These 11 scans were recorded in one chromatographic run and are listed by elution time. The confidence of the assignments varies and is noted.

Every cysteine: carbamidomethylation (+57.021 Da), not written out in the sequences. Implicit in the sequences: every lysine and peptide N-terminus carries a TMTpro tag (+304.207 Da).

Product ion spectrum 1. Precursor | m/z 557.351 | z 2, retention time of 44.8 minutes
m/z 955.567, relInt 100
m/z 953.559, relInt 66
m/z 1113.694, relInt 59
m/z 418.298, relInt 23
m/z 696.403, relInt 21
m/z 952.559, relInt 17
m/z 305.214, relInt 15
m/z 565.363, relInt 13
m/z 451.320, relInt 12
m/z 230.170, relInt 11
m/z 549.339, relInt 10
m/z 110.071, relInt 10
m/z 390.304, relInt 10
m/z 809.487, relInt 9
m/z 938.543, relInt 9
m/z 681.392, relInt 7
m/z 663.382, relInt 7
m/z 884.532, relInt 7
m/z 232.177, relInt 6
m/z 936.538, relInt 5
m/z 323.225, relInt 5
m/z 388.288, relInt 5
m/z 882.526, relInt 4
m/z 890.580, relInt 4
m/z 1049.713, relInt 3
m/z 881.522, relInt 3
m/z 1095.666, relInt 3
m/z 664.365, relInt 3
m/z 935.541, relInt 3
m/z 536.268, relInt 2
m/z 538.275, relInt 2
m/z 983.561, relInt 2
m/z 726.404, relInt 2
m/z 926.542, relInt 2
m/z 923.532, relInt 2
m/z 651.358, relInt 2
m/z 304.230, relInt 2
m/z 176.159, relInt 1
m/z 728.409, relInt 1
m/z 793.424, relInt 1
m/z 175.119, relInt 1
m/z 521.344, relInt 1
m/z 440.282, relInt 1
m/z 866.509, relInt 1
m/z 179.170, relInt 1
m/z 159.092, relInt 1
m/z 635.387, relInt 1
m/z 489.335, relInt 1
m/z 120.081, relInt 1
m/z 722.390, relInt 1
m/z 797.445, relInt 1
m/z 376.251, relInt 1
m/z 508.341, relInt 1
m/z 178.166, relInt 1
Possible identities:
1. LLPVDPR (0.65)
What each peak is: 175.119 y1, 305.214 whole tag, 390.304 a1, 418.298 b1, 696.403 y6, 1113.694 prec

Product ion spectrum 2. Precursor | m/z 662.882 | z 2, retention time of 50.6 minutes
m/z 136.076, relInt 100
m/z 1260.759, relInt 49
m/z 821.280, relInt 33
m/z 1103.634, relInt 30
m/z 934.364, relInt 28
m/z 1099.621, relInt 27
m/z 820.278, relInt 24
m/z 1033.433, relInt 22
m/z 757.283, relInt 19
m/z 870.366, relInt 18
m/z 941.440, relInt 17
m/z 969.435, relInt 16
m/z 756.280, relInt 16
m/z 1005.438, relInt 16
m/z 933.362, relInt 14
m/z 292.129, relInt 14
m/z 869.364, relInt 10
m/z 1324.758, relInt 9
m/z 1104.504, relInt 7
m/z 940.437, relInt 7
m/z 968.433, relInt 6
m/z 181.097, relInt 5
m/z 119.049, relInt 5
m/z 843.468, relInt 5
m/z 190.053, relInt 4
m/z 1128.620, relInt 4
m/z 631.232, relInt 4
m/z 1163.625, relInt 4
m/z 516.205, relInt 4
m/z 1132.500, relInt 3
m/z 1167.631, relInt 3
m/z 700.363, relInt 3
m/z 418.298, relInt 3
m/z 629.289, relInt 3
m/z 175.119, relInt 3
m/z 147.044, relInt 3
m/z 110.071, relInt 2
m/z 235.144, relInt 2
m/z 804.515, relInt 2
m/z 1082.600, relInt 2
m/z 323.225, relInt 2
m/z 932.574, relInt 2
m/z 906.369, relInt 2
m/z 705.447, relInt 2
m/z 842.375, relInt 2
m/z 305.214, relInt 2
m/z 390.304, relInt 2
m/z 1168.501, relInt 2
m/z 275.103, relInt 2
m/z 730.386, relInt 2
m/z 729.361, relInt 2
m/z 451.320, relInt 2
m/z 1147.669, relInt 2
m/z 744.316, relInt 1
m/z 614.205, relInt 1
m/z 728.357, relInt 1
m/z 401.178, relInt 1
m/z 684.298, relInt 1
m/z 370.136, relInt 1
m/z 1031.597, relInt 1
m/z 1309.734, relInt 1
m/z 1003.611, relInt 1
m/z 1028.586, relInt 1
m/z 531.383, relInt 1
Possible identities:
1. ILSSVQAM(ox)R (0.90)
What each peak is: 175.119 y1, 305.214 whole tag, 390.304 a1, 418.298 b1, 531.383 b2, 705.447 b4, 730.386 y7-CH4SO, 804.515 b5, 843.468 y8-CH4SO, 932.574 b6, 1003.611 b7, 1324.758 prec

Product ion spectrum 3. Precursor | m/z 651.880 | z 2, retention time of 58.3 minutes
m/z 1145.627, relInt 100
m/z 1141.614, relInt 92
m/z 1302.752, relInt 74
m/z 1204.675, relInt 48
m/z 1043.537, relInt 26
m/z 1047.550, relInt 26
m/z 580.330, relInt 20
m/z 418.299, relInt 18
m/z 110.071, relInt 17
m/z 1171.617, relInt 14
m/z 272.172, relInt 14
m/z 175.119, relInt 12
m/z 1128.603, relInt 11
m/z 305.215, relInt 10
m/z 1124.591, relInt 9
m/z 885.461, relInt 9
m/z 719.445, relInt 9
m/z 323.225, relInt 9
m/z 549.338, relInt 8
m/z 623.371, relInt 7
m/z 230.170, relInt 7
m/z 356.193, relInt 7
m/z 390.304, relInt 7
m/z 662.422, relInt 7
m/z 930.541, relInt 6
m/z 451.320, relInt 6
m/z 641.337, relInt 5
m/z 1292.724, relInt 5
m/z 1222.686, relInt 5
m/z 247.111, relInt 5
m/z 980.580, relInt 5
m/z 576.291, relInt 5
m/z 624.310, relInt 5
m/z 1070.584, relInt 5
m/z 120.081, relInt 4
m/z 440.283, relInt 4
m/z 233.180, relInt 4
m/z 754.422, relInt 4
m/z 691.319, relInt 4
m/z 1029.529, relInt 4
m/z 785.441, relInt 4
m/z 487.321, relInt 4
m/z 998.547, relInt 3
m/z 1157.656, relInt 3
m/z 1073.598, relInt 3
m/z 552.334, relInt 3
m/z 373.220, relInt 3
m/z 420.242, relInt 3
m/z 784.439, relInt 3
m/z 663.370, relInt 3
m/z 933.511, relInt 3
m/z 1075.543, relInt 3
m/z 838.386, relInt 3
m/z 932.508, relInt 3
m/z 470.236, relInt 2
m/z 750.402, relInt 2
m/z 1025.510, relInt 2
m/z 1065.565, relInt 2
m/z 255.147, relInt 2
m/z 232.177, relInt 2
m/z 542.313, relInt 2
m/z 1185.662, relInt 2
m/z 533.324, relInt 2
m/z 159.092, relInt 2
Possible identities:
1. LMLGPNPTR (0.90)
What each peak is: 175.119 y1, 305.215 whole tag, 356.193 y3-NH3, 373.220 y3, 390.304 a1, 418.299 b1, 470.236 y4-NH3, 549.338 b2, 624.310 y6-NH3, 641.337 y6, 662.422 b3, 719.445 b4, 754.422 y7, 885.461 y8, 930.541 b6, 1302.752 prec

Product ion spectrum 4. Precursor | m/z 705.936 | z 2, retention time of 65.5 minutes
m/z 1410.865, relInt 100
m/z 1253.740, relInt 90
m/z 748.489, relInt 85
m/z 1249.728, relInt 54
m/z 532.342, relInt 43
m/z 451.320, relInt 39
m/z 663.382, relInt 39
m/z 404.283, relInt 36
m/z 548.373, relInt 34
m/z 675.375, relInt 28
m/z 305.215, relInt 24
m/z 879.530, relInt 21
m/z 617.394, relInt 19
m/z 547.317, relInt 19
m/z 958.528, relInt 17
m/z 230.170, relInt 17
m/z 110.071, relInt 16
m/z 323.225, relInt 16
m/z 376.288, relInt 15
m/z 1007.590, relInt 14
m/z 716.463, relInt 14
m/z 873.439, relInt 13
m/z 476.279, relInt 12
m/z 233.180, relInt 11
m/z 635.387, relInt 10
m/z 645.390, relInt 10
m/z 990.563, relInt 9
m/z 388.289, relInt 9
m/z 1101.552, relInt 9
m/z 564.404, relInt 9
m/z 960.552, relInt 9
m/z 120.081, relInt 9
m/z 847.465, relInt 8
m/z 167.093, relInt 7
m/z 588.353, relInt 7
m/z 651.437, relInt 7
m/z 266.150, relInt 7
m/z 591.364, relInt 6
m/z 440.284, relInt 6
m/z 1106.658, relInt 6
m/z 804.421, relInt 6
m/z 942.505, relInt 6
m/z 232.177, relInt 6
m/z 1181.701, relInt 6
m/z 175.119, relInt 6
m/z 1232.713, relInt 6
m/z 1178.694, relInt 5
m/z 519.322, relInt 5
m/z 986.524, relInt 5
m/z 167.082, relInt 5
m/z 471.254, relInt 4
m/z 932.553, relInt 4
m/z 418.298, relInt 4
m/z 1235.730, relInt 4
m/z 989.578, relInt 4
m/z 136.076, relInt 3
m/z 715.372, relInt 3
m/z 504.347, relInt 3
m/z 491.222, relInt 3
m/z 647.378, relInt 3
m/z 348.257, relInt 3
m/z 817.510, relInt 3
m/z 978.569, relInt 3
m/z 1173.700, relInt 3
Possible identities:
1. VQMPSLK (0.99)
What each peak is: 305.215 whole tag, 376.288 a1, 404.283 b1, 451.320 y1, 504.347 a2, 532.342 b2, 564.404 y2, 635.387 a3, 651.437 y3, 663.382 b3, 748.489 y4, 847.465 b5, 879.530 y5, 932.553 a6, 960.552 b6, 989.578 y6-H2O, 990.563 y6-NH3, 1007.590 y6, 1410.865 prec

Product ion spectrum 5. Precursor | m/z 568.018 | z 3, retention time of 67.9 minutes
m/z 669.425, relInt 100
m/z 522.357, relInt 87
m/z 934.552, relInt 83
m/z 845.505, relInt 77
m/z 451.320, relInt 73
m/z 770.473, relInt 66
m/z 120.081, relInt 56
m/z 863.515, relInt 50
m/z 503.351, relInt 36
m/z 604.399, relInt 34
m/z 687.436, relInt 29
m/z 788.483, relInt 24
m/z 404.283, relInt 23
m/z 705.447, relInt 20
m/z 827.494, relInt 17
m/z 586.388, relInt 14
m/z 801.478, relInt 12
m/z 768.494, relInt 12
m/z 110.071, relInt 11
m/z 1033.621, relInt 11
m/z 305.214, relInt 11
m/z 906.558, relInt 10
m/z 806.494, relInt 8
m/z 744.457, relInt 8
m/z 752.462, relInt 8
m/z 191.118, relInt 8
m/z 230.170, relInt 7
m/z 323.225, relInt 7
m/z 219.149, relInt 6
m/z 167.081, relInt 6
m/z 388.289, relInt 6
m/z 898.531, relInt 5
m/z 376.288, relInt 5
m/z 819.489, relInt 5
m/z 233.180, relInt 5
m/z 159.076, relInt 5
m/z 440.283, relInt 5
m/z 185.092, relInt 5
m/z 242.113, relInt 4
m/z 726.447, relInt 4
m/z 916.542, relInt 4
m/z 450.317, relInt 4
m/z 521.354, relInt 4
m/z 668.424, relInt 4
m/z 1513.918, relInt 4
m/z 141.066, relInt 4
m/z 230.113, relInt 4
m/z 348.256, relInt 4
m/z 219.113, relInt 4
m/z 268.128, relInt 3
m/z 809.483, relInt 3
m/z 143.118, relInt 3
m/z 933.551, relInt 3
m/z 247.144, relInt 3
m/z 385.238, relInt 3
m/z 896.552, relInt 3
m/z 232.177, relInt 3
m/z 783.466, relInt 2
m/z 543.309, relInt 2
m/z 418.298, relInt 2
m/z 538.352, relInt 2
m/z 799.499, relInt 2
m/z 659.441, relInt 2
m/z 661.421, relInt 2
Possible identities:
1. VVTTTGAVFAK (0.99)
What each peak is: 120.081 immonium F, 141.066 int. TG-H2O, 159.076 int. TG, 191.118 int. FA-CO, 219.113 int. FA, 219.149 int. VF-CO, 230.113 int. TGA, 247.144 int. VF, 305.214 whole tag, 376.288 a1, 404.283 b1, 451.320 y1, 503.351 b2, 522.357 y2, 586.388 b3-H2O, 604.399 b3, 669.425 y3, 687.436 b4-H2O, 705.447 b4, 768.494 y4, 788.483 b5-H2O, 806.494 b5, 845.505 b6-H2O, 863.515 b6, 896.552 y6, 906.558 a7, 916.542 b7-H2O, 934.552 b7, 1033.621 b8

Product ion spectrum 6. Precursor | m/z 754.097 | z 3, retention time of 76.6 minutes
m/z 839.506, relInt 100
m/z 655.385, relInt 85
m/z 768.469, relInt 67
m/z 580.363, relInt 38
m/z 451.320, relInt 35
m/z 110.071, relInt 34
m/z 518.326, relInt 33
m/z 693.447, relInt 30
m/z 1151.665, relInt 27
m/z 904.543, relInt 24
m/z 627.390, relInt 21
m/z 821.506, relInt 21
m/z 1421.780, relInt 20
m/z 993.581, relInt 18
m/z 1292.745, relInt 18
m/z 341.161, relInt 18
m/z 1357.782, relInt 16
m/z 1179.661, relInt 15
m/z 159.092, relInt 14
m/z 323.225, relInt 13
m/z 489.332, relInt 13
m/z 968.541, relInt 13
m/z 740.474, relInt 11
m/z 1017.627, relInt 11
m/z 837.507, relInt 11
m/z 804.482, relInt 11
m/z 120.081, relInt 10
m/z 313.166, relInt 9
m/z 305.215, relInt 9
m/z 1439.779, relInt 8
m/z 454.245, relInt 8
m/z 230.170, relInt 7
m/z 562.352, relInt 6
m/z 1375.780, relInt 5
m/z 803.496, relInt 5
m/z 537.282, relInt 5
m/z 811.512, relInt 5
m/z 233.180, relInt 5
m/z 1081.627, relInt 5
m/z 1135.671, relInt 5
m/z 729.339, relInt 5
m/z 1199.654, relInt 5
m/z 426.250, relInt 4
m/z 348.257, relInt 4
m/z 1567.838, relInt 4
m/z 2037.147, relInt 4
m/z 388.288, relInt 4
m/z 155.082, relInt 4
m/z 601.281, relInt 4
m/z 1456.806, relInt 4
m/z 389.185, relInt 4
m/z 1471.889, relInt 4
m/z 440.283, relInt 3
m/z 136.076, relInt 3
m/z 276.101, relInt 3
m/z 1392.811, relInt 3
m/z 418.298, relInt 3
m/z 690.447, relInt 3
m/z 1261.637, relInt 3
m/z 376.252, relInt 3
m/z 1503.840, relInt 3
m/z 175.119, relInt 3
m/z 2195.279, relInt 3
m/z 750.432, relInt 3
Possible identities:
1. NVHLAPGWLM(ox)QLEK (0.99)
What each peak is: 110.071 immonium H, 155.082 int. PG, 159.092 immonium W, 276.101 int. M(ox)Q, 305.215 whole tag, 341.161 int. PGW, 389.185 int. LM(ox)Q, 451.320 y1, 454.245 int. PGWL, 518.326 b2, 562.352 y2-H2O, 580.363 y2, 601.281 int. PGWLM(ox), 627.390 a3, 655.385 b3, 693.447 y3, 729.339 int. PGWLM(ox)Q, 740.474 a4, 768.469 b4, 803.496 y4-H2O, 804.482 y4-NH3, 811.512 a5, 821.506 y4, 839.506 b5, 904.543 y5-CH4SO, 968.541 y5, 993.581 b7, 1017.627 y6-CH4SO, 1081.627 y6, 1151.665 a8, 1179.661 b8, 1292.745 b9, 1357.782 y9-CH4SO, 1375.780 b10-CH4SO, 1421.780 y9, 1439.779 b10, 1503.840 b11-CH4SO, 1567.838 b11

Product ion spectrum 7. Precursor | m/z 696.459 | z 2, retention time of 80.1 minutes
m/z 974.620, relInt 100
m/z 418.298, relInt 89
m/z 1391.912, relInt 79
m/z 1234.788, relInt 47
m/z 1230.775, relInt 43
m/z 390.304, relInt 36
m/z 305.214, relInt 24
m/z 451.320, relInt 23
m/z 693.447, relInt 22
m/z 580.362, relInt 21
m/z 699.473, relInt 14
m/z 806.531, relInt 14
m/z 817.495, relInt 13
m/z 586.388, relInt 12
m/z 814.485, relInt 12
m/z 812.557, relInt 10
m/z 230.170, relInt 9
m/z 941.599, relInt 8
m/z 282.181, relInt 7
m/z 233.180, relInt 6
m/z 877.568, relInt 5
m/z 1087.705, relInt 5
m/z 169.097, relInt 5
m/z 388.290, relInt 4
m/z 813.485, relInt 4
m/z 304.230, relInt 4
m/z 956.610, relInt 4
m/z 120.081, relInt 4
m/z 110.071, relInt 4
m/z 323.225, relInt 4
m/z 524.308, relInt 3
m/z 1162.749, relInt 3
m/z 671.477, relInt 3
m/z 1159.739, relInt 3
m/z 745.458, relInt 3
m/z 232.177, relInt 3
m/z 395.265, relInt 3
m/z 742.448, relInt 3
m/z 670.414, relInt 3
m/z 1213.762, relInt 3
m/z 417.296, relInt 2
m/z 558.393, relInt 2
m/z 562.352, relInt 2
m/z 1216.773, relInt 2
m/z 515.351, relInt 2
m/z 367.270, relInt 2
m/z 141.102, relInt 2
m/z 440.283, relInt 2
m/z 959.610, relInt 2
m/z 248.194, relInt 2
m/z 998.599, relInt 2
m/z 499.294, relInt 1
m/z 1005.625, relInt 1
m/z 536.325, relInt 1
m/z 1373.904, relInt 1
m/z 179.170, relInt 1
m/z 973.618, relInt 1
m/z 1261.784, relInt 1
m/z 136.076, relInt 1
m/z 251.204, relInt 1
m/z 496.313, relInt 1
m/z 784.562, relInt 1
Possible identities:
1. LPALLEK (0.65)
2. IPAIIEK (0.30)
The sequence fits with Ile and with Leu.
What each peak is, assuming the first: 141.102 int. PA-CO, 169.097 int. PA, 282.181 int. PAL, 305.214 whole tag, 390.304 a1, 395.265 int. PALL, 418.298 b1, 451.320 y1, 515.351 b2, 524.308 int. PALLE, 558.393 a3, 562.352 y2-H2O, 580.362 y2, 586.388 b3, 671.477 a4, 693.447 y3, 699.473 b4, 784.562 a5, 806.531 y4, 812.557 b5, 877.568 y5, 941.599 b6, 956.610 y6-H2O, 974.620 y6, 1391.912 prec

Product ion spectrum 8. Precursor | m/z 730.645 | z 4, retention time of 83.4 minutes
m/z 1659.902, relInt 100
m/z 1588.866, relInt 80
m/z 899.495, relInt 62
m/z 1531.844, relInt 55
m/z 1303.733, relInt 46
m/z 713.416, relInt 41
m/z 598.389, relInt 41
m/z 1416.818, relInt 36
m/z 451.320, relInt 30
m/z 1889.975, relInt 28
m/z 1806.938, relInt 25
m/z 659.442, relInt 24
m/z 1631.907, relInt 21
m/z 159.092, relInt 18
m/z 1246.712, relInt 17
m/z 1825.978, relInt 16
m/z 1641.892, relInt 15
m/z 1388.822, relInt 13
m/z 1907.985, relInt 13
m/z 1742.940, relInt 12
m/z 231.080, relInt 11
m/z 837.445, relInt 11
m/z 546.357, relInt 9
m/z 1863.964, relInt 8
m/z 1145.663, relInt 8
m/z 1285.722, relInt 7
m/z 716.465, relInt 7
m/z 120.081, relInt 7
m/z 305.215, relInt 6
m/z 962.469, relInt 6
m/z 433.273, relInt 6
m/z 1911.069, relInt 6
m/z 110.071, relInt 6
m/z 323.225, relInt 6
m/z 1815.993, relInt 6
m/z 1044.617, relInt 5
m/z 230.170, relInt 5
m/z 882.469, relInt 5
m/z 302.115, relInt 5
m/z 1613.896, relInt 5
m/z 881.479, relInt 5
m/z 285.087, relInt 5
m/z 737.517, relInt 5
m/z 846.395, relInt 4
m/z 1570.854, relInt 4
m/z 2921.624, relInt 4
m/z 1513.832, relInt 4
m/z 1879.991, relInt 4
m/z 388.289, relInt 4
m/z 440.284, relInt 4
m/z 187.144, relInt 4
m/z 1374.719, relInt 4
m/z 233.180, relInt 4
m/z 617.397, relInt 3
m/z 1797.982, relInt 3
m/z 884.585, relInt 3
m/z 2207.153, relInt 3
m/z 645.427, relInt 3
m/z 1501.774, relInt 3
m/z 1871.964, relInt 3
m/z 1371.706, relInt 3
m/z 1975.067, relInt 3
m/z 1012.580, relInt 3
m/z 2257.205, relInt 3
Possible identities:
1. KFCTTGIDGAM(ox)TIWDFK (0.99)
What each peak is: 120.081 immonium F, 159.092 immonium W, 302.115 int. WD, 305.215 whole tag, 451.320 y1, 598.389 y2, 713.416 y3, 737.517 b1, 881.479 y4-H2O, 882.469 y4-NH3, 884.585 b2, 899.495 y4, 1012.580 y5, 1044.617 b3, 1145.663 b4, 1246.712 b5, 1285.722 b6-H2O, 1303.733 b6, 1371.706 y9-NH3, 1388.822 a7, 1416.818 b7, 1513.832 b8-H2O, 1531.844 b8, 1570.854 b9-H2O, 1588.866 b9, 1631.907 a10, 1641.892 b10-H2O, 1659.902 b10, 1742.940 b11-CH4SO, 1806.938 b11, 1879.991 a12, 1889.975 b12-H2O, 1907.985 b12, 2207.153 b14

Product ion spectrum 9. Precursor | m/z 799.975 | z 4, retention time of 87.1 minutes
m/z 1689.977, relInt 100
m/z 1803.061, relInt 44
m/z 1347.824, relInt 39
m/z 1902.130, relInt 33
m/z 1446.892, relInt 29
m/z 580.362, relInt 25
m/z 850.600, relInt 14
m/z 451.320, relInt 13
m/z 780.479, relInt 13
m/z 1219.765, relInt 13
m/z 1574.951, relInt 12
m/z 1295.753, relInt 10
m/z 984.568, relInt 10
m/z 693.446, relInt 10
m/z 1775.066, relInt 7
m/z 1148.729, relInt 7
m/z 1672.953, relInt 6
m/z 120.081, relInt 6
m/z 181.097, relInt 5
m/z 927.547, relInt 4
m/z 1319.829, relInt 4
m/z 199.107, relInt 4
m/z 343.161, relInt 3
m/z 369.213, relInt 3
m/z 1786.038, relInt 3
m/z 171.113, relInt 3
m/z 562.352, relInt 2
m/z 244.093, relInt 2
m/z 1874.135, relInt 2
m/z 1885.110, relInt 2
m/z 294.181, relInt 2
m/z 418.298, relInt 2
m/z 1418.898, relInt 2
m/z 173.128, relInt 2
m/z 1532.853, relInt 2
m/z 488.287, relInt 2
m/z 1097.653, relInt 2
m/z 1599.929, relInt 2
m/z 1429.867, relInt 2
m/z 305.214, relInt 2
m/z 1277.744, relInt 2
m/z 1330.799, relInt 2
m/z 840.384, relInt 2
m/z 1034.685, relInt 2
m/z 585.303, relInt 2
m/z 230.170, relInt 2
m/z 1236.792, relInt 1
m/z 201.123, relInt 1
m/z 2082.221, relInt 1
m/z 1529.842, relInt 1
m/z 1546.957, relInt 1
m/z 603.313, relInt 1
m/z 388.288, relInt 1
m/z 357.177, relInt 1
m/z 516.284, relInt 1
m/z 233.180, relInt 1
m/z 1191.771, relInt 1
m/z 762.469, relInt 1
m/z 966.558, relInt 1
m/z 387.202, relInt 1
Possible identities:
1. LKPSNAQVQDIVPTIGFSIEK (0.99)
What each peak is: 120.081 immonium F, 171.113 int. IG, 173.128 int. SI-CO, 181.097 int. PT-H2O, 199.107 int. PT, 201.123 int. SI, 244.093 int. QD, 305.214 whole tag, 343.161 int. VQD, 357.177 int. QDI, 369.213 int. PTIG, 418.298 b1, 451.320 y1, 516.284 int. PTIGF, 562.352 y2-H2O, 580.362 y2, 603.313 int. PTIGFS, 693.446 y3, 762.469 y4-H2O, 780.479 y4, 850.600 b2, 927.547 y5, 966.558 y6-H2O, 984.568 y6, 1034.685 b4, 1097.653 y7, 1148.729 b5, 1191.771 a6, 1219.765 b6, 1277.744 y9-H2O, 1295.753 y9, 1319.829 a7, 1330.799 b7-NH3, 1347.824 b7, 1418.898 a8, 1429.867 b8-NH3, 1446.892 b8, 1546.957 a9, 1574.951 b9, 1672.953 b10-NH3, 1689.977 b10, 1775.066 a11, 1786.038 b11-NH3, 1803.061 b11, 1874.135 a12, 1885.110 b12-NH3, 1902.130 b12, 2082.221 b14-H2O

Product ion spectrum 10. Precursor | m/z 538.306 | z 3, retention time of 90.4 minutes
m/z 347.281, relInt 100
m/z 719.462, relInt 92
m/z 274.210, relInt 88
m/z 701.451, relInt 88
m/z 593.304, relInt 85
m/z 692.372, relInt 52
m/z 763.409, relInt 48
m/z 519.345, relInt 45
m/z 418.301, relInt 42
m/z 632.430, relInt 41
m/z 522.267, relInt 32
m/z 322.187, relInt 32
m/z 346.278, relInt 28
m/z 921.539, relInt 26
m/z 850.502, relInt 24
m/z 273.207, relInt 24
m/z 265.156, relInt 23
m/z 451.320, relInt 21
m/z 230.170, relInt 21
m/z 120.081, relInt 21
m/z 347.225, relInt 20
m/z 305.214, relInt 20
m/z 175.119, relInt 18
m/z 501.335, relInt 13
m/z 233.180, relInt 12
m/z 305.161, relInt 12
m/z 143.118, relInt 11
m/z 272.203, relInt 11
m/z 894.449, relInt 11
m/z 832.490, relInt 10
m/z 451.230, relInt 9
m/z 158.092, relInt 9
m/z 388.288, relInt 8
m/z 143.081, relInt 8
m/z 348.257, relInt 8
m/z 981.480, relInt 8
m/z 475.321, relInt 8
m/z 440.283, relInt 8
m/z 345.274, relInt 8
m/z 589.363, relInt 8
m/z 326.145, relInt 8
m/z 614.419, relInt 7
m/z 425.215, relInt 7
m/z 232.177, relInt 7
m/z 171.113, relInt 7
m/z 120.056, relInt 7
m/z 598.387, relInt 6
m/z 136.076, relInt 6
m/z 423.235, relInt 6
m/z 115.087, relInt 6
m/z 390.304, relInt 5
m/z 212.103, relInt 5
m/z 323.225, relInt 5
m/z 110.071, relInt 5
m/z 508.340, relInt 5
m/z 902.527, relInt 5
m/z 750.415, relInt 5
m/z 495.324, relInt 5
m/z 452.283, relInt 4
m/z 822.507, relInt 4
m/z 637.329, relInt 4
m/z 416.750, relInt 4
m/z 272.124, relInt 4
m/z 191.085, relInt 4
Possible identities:
1. LTLSMAVAAEFR (0.99)
What each peak is: 115.087 int. AA-CO, 120.081 immonium F, 143.081 int. AA, 143.118 int. AV-CO, 158.092 y1-NH3, 171.113 int. AV, 175.119 y1, 272.124 int. AAE, 305.161 y2-NH3, 305.214 whole tag, 322.187 y2, 390.304 a1, 418.301 b1, 451.230 y3, 501.335 b2-H2O, 519.345 b2, 522.267 y4, 593.304 y5, 614.419 b3-H2O, 632.430 b3, 692.372 y6, 701.451 b4-H2O, 719.462 b4, 763.409 y7, 822.507 a5, 832.490 b5-H2O, 850.502 b5, 894.449 y8, 921.539 b6, 981.480 y9

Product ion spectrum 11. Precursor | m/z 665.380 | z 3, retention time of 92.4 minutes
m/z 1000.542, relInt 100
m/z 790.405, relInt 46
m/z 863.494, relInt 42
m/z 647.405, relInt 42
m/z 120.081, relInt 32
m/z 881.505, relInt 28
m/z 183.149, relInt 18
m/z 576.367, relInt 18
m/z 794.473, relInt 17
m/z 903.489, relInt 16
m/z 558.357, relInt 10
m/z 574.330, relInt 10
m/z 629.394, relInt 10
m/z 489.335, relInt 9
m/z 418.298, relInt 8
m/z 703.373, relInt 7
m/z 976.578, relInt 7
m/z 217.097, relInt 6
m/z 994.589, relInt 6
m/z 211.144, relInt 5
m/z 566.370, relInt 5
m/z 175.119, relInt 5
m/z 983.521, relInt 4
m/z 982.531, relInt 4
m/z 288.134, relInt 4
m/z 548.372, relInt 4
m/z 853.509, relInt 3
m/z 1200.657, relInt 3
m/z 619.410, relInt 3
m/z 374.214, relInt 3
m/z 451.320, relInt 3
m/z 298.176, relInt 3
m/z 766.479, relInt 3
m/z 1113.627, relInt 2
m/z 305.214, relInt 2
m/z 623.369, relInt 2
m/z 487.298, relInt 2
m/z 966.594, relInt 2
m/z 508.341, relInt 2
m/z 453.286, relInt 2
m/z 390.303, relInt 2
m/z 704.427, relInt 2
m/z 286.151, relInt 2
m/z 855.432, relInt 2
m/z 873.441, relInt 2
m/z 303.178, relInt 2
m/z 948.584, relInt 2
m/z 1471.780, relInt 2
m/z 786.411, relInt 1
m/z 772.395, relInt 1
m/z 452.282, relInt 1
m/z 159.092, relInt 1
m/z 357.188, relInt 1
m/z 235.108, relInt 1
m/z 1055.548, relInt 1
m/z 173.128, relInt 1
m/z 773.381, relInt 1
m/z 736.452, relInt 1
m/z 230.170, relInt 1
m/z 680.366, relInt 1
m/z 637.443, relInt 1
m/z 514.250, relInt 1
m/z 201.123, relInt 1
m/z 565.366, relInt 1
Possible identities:
1. LASAFSLPISESLAQR (0.99)
What each peak is: 120.081 immonium F, 173.128 int. SL-CO, 175.119 y1, 183.149 int. LP-CO, 201.123 int. SL, 211.144 int. LP, 217.097 int. FS-H2O, 235.108 int. FS, 286.151 y2-NH3, 298.176 int. SLP, 303.178 y2, 305.214 whole tag, 357.188 y3-NH3, 374.214 y3, 390.303 a1, 418.298 b1, 487.298 y4, 489.335 b2, 514.250 int. PISES, 548.372 a3, 558.357 b3-H2O, 574.330 y5, 576.367 b3, 619.410 a4, 629.394 b4-H2O, 647.405 b4, 703.373 y6, 766.479 a5, 772.395 y7-H2O, 773.381 y7-NH3, 790.405 y7, 794.473 b5, 853.509 a6, 863.494 b6-H2O, 881.505 b6, 903.489 y8, 966.594 a7, 976.578 b7-H2O, 982.531 y9-H2O, 983.521 y9-NH3, 994.589 b7, 1000.542 y9, 1113.627 y10, 1200.657 y11

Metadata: The analysed material came from Rattus norvegicus. Young adult (8 weeks) and aged (70 weeks) rats received ethanol or water by gavage every other day ten times, then were tested for spatial memory and behavioral flexibility. Hippocampal proteomes and phosphoproteomes were compared between ethanol- and water-treated rats within each age group using TMTpro multiplexing, with one plex per age group fractionated into many runs. Recorded for this sample: material: hippocampus; time: aged (70 weeks old at start); tmt mix: ethanol gavage and water gavage rats; fraction: 5. Cleaved with trypsin. The peptides were measured on Q Exactive HF.